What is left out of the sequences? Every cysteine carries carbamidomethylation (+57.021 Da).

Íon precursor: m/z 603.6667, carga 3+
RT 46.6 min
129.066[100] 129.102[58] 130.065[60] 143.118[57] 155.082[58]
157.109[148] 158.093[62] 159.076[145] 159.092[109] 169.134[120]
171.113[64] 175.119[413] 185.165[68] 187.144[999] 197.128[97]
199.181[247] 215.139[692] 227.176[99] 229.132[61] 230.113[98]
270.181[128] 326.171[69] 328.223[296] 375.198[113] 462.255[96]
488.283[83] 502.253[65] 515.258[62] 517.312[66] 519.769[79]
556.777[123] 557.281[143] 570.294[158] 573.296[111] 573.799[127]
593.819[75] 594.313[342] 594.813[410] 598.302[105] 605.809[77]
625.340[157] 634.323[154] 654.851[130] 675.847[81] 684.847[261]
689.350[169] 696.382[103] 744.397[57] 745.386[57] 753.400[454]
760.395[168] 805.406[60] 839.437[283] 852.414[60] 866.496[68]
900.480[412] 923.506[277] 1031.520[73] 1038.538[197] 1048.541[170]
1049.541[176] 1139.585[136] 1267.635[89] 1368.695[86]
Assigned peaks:
| m/z | ion |
|---|---|
| 175.119 | y1 +R |
| 375.198 | y3 +AE |
| 488.283 | y4 +L |
| 625.340 | y5 +H |
| 696.382 | y6 +A |
| 753.400 | y7 +G |
| 866.496 | y8 +L |
| 923.506 | y9 +G |
| 462.255 | y9^2+ |
| 1038.538 | y10 +D |
| 519.769 | y10^2+ |
| 1139.585 | y11 +T |
| 570.294 | y11^2+ |
| 605.809 | y12^2+ +A |
| 1267.635 | y13 +G |
| 634.323 | y13^2+ |
| 1368.695 | y14 +T |
| 684.847 | y14^2+ |
| 215.139 | b2 +TI |
| 328.223 | b3 +L |
| 157.109 | y1-H2O |
| 158.093 | y1-NH3 |
| 675.847 | y14-H2O^2+ |
| 197.128 | b2-H2O |
| 187.144 | a2 |
| 129.066 | int GA |
| 143.118 | int GL-CO |
| 159.076 | int TG |
| 171.113 | int GL |
| 199.181 | int IL-CO |
| 227.176 | int IL |
| 230.113 | int TGA |
Candidate peptides:
1. TILITGATDGLGAHLAER (prob. 0.99)
Modifications: none | Precursor error: -0.5 ppm | Taxon: Frankia alni

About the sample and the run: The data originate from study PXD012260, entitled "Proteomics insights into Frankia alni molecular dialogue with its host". Material from Frankia alni ACN14a was analysed. Conditions of this sample: strain: ACN14a. The digesting enzyme was trypsin. The data come from Q Exactive.